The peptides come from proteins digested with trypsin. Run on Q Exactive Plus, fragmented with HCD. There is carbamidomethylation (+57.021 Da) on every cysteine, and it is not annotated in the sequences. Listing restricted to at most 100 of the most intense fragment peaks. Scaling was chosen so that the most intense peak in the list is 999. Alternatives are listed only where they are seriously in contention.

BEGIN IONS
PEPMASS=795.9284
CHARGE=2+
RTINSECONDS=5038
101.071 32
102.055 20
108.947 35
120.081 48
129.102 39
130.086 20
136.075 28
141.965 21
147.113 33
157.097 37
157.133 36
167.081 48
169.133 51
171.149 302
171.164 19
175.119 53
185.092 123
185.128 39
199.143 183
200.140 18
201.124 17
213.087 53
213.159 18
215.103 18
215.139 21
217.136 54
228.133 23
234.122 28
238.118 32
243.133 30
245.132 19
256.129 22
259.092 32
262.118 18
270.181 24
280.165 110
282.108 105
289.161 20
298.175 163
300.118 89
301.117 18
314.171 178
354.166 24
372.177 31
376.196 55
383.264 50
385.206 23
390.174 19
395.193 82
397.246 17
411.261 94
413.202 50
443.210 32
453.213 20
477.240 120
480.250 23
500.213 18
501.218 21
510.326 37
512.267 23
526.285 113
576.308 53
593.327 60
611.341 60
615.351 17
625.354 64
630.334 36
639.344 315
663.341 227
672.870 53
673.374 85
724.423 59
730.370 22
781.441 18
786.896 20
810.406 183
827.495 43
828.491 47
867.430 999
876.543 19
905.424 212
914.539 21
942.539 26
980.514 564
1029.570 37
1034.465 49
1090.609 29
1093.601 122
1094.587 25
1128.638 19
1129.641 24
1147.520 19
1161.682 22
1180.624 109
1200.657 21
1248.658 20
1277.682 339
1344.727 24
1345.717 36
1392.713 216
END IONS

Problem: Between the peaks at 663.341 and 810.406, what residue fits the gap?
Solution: A residue mass of 147.068, that of phenylalanine (F), matches the observed gap of 147.065.

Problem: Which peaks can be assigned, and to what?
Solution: 120.081: F immonium; 157.097: int(PS-CO); 167.081: int(PS-H2O); 171.149: a2; 175.119: y1; 185.092: int(PS); 199.143: b2; 201.124: int(SL); 213.087: int(DP); 215.103: int(VD); 280.165: int(PSL-H2O); 282.108: int(DPS-H2O); 289.161: y2; 298.175: int(PSL); 300.118: int(DPS); 314.171: b3; 376.196: y3; 411.261: int(PSLL); 413.202: int(DPSL); 477.240: y4; 480.250: b5-H2O; 576.308: y5; 593.327: b6-H2O; 611.341: b6; 615.351: int(PSLLGF); 630.334: y12-H2O++; 639.344: y12++; 663.341: y6; 724.423: b7; 781.441: b8; 810.406: y7; 867.430: y8; 980.514: y9; 1093.601: y10; 1180.624: y11; 1277.682: y12; 1392.713: y13

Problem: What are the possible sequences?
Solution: VVDPSLLGFSVTSNR
Conf.: 99%